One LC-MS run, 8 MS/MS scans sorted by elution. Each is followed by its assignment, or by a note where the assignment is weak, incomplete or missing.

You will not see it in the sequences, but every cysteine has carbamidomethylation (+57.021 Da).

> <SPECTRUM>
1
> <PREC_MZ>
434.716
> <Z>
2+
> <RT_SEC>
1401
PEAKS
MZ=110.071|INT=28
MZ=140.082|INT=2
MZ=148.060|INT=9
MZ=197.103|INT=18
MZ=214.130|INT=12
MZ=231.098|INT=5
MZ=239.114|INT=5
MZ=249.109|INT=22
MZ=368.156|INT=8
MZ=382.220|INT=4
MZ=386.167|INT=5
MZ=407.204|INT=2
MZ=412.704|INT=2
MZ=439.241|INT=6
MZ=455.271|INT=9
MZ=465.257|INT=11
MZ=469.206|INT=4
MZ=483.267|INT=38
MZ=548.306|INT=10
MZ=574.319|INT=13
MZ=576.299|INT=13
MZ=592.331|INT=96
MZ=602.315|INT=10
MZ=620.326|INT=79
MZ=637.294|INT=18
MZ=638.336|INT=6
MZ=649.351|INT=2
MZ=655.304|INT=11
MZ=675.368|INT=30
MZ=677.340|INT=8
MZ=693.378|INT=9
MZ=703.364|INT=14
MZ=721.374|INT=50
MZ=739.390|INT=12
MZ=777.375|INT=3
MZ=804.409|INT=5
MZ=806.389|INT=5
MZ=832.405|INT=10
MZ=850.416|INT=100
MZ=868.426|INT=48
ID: GRPATHTE
Chance of being right: 99%
Modified residues: none
Chemical formula: C35H57N13O13
Monoisotopic mass: 867.4199 Da
Bond coverage: 5 of 7
Ions assigned: 110.071 = imm(H), 148.060 = y_1+, 197.103 = b_2-NH3+, 214.130 = b_2+, 231.098 = y_2-H2O+, 239.114 = TH internal, 249.109 = y_2+, 368.156 = y_3-H2O+, 382.220 = b_4+, 386.167 = y_3+, 407.204 = PATH internal, 455.271 = a_5+, 465.257 = b_5-H2O+, 469.206 = y_4-H2O+, 483.267 = b_5+, 592.331 = a_6+, 602.315 = b_6-H2O+, 620.326 = b_6+, 637.294 = y_6-H2O+, 655.304 = y_6+, 693.378 = a_7+, 703.364 = b_7-H2O+, 721.374 = b_7+, 868.426 = precursor+

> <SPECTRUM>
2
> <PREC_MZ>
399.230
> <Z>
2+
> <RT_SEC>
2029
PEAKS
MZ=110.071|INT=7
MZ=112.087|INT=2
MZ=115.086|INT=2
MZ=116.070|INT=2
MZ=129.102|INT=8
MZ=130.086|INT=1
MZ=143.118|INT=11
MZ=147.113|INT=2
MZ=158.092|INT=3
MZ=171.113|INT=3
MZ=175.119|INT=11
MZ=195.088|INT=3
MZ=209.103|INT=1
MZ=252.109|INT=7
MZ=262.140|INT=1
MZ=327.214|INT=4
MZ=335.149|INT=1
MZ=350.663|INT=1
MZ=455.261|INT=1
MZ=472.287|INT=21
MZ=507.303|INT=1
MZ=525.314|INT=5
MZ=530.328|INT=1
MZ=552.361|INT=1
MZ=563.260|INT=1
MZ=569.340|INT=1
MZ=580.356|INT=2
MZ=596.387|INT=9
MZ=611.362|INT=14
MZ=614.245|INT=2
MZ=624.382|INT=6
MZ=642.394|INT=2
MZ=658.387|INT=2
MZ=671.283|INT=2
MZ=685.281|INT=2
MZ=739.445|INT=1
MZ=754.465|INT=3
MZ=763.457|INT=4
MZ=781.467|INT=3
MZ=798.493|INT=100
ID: no peptide assigned

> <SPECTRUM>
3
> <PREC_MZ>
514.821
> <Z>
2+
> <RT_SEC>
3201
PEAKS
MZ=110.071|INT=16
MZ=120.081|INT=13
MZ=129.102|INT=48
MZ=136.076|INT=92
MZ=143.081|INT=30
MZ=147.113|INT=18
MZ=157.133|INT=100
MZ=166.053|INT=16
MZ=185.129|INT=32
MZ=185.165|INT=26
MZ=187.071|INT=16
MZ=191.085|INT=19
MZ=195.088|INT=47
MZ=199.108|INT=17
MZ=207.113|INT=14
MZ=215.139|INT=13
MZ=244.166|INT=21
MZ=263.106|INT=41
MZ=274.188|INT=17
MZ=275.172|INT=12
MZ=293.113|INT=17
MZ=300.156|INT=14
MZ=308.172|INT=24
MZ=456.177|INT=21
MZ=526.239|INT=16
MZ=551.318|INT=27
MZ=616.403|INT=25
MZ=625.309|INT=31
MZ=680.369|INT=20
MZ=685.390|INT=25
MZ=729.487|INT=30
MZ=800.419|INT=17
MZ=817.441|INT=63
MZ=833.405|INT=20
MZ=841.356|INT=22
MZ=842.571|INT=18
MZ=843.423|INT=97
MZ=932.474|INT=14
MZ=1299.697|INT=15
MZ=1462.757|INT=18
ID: DALLVEIKK
Chance of being right: 75%
Other contenders: another sequence or form (25%)
Ions assigned: 129.102 = y_1-H2O+, 147.113 = y_1+, 187.071 = b_2+, 300.156 = b_3+, 616.403 = y_5+, 729.487 = y_6+, 842.571 = y_7+

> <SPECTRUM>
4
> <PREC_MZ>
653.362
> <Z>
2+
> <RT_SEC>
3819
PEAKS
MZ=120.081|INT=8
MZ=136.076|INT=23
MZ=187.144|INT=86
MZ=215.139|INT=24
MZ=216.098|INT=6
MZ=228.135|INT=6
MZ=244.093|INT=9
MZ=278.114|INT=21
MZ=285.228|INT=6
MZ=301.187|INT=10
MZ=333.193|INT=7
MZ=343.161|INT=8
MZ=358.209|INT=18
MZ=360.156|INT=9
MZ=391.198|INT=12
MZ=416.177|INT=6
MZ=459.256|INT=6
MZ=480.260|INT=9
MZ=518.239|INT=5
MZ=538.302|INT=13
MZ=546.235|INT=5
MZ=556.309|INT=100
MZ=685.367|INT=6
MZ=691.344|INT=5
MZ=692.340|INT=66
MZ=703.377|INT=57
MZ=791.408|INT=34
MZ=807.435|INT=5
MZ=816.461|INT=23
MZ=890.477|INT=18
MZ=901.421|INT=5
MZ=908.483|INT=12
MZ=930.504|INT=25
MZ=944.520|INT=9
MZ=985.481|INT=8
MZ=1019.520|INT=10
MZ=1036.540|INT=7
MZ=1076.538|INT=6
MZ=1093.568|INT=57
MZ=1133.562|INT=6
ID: GIVQTIYQLDR
Chance of being right: 75%
Other contenders: another sequence or form (25%)
Ions assigned: 136.076 = imm(Y), 807.435 = y_6+, 890.477 = y_7-H2O+, 908.483 = y_7+, 1019.520 = y_8-NH3+, 1036.540 = y_8+

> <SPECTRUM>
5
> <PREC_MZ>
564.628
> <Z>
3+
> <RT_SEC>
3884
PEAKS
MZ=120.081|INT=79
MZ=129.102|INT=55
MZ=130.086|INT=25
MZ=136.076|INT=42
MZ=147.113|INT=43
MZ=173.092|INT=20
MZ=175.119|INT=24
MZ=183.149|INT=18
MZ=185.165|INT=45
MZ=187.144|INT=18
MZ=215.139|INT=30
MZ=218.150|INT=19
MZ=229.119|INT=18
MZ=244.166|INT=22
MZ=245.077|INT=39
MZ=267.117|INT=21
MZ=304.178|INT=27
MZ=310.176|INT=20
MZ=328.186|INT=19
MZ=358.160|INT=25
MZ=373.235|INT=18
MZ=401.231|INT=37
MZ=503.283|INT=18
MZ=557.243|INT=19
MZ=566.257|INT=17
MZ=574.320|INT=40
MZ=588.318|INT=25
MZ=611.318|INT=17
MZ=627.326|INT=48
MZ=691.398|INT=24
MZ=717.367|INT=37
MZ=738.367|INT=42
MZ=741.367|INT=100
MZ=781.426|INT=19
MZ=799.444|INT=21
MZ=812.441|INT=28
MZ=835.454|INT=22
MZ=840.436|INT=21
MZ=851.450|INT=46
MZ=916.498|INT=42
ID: LEAHDPAGALENLWR
Chance of being right: 65%
Other contenders: another sequence or form (35%)
Ions assigned: 175.119 = y_1+, 215.139 = a_2+, 566.257 = b_5+, 588.318 = y_4+, 717.367 = y_5+, 812.441 = y_6-H2O+

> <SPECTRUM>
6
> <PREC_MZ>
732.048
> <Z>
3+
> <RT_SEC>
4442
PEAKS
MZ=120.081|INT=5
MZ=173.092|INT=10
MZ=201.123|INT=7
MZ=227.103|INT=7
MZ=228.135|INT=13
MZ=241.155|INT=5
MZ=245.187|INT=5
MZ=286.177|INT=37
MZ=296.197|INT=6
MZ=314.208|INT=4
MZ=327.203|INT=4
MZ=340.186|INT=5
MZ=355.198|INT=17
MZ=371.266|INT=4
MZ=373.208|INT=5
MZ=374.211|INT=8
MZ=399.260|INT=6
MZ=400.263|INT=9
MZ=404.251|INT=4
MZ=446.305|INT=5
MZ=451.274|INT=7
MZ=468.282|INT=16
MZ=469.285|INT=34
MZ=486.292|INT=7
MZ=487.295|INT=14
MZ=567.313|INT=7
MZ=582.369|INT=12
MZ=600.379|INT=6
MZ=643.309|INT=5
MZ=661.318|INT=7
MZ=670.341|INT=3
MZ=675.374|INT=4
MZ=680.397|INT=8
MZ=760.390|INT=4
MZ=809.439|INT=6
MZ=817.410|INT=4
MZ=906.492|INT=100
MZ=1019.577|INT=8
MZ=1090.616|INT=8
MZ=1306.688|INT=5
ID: GAVVDVEFASEALPEIYSAVK
Chance of being right: 99%
Modified residues: none
Chemical formula: C100H156N22O33
Monoisotopic mass: 2193.1205 Da
Bond coverage: 12 of 20
Ions assigned: 120.081 = imm(F), 227.103 = PE internal, 228.135 = b_3+, 327.203 = b_4+, 340.186 = LPE internal, 404.251 = y_4+, 567.313 = y_5+, 661.318 = PEIYSA internal, 670.341 = b_7+, 680.397 = y_6+, 809.439 = y_7+, 817.410 = b_8+, 906.492 = y_8+, 1019.577 = y_9+, 1090.616 = y_10+, 1306.688 = y_12+

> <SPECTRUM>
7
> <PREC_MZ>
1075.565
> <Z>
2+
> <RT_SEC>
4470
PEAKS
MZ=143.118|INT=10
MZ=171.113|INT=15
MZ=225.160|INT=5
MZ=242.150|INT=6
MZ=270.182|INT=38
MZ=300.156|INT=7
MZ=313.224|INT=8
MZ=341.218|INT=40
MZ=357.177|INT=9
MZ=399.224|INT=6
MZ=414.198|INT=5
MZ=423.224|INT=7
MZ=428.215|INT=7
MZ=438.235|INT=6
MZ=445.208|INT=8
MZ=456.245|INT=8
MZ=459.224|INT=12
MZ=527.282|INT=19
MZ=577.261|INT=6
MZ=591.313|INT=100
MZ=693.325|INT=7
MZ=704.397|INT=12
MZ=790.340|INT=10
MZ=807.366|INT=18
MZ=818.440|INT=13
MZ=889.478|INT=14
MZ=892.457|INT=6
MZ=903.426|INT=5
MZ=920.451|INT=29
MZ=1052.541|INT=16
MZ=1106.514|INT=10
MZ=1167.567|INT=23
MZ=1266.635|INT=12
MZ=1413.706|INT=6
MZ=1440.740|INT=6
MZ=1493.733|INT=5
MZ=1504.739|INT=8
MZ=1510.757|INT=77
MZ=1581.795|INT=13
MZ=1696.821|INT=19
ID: GIVAIDAPFVDYANIPAFEK
Chance of being right: 99%
Modified residues: none
Chemical formula: C102H152N22O29
Monoisotopic mass: 2149.1096 Da
Bond coverage: 15 of 19
Ions assigned: 143.118 = a_2+, 171.113 = b_2+, 270.182 = b_3+, 300.156 = AID internal, 313.224 = a_4+, 341.218 = b_4+, 399.224 = VAID internal, 423.224 = y_3+, 445.208 = PAFE internal, 459.224 = PFVD internal, 591.313 = y_5+, 693.325 = PFVDYA internal, 704.397 = y_6+, 818.440 = y_7+, 889.478 = y_8+, 1052.541 = y_9+, 1167.567 = y_10+, 1266.635 = y_11+, 1413.706 = y_12+, 1493.733 = y_13-NH3+, 1510.757 = y_13+, 1581.795 = y_14+, 1696.821 = y_15+

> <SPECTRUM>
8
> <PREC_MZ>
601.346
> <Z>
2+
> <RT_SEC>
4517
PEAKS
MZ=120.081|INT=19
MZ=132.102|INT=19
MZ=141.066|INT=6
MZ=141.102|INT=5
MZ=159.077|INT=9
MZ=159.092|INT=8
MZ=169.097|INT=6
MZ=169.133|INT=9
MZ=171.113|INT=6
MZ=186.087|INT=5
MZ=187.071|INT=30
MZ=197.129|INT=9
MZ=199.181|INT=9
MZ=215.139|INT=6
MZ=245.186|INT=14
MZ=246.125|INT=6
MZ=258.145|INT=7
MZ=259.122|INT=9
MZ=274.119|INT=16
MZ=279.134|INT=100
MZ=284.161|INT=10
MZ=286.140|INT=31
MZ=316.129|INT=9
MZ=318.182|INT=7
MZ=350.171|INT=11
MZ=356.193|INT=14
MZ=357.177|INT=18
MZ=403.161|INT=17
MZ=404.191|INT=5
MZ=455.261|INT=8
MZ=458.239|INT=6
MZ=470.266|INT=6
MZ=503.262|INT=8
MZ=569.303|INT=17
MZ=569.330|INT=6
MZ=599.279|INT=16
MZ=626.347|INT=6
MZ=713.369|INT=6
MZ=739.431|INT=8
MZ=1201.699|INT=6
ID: LLGADLVGIAPY
Chance of being right: 80%
Other contenders: another sequence or form (20%)
Ions assigned: 199.181 = a_2+, 279.134 = y_2+, 350.171 = y_3+, 357.177 = LGAD internal, 470.266 = b_5+, 739.431 = b_8+

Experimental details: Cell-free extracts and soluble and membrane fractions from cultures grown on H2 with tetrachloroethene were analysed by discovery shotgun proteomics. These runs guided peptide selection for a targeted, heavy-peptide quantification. Peptides were generated by digestion with trypsin. Measured on Orbitrap Exploris 480.